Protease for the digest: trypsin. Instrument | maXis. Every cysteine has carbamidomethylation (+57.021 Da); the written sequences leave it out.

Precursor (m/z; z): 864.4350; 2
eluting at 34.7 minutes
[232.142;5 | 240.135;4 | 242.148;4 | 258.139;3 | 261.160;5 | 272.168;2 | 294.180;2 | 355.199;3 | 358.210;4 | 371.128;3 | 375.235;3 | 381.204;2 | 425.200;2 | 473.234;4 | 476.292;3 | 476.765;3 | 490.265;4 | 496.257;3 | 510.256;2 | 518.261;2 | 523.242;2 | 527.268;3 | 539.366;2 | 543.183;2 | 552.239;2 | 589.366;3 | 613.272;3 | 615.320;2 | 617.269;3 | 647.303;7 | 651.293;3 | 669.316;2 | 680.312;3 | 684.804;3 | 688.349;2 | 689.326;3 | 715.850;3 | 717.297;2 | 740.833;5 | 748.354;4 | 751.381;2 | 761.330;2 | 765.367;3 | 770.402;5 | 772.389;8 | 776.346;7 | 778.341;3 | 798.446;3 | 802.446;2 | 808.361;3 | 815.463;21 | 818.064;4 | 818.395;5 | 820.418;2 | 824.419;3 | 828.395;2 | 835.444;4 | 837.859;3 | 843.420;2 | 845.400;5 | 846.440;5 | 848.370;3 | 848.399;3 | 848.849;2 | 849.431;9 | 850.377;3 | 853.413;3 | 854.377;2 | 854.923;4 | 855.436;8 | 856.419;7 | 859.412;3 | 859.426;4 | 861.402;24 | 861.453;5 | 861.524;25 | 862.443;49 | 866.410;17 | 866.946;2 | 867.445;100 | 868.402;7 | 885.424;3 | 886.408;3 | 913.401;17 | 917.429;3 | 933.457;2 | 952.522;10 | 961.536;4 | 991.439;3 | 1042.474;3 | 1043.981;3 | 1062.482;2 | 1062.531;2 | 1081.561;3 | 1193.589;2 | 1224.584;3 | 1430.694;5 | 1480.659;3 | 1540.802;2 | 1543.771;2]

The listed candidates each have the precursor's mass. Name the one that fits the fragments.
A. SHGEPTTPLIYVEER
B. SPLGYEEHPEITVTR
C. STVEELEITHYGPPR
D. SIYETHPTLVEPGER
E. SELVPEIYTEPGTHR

B, i.e. SPLGYEEHPEITVTR.

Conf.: high
Labelled peaks: 355.199: b4; 358.210: y3-NH3; 375.235: y3; 476.765: y8^2+; 490.265: a5; 518.261: b5; 589.366: y5; 647.303: b6; 715.850: y12^2+; 748.354: a7; 772.389: y13^2+; 776.346: b7; 815.463: y7; 855.436: precursor-H2O^2+; 913.401: b8; 952.522: y8; 1081.561: y9; 1193.589: y10-NH3; 1430.694: y12; 1543.771: y13